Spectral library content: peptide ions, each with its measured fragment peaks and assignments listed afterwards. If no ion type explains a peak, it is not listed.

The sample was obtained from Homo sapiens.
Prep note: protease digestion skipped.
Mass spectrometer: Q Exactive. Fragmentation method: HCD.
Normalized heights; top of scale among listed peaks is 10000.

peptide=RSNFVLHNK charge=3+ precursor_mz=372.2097
120.081 : 10000 (imm F)
129.102 : 5223 (y1-H2O)
130.086 : 849 (y1-NH3)
147.112 : 909 (y1)
199.611 : 515 (y3 2+)
256.153 : 465 (y4 2+)
261.155 : 2829 (y2)
330.189 : 465 (a3)
358.183 : 6920 (b3)
360.226 : 520 (internal FVL)
365.193 : 615 (internal LHN)
398.215 : 2928 (y3)
477.257 : 3285 (a4)
488.225 : 531 (b4-NH3)
505.251 : 7214 (b4)
511.298 : 4103 (y4)
576.325 : 666 (a5)
604.320 : 1454 (b5)
610.368 : 797 (y5)
717.404 : 665 (b6)
Certainty: 0.99